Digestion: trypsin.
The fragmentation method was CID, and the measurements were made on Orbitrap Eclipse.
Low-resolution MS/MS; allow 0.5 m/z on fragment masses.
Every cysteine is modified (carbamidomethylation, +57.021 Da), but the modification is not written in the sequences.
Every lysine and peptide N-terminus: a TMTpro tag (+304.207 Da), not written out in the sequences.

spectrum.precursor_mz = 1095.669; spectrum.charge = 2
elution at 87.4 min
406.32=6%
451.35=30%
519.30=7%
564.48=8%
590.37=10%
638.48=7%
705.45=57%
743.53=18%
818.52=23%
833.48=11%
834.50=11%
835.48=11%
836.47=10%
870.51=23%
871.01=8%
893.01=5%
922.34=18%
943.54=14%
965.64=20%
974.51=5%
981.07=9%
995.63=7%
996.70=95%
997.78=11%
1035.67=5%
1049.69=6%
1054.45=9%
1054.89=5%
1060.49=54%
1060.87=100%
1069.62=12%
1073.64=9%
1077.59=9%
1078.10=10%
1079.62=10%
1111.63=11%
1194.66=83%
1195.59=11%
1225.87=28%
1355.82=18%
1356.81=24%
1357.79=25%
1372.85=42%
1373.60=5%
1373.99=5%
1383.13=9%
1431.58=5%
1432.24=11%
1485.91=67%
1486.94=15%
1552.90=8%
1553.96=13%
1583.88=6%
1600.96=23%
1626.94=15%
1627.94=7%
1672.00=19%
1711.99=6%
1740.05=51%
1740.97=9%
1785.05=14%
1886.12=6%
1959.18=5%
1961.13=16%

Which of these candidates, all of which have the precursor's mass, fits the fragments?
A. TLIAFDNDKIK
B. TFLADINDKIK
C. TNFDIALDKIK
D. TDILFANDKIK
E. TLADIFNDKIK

The answer is E, TLADIFNDKIK.

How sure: 0.99
Matched peaks: 406.32 -> b1, 451.35 -> y1, 519.30 -> b2, 564.48 -> y2, 590.37 -> b3, 705.45 -> b4, 743.53 -> y7++, 818.52 -> b5, 870.51 -> b10++, 893.01 -> y10++, 965.64 -> b6, 996.70 -> y3, 997.78 -> y3 isotope, 1079.62 -> b7, 1111.63 -> y4, 1194.66 -> b8, 1195.59 -> b8 isotope, 1225.87 -> y5, 1355.82 -> y6-NH3, 1372.85 -> y6, 1485.91 -> y7, 1486.94 -> y7 isotope, 1583.88 -> y8-NH3, 1600.96 -> y8, 1626.94 -> b9, 1627.94 -> b9 isotope, 1672.00 -> y9, 1711.99 -> a10, 1740.05 -> b10, 1740.97 -> b10 isotope, 1785.05 -> y10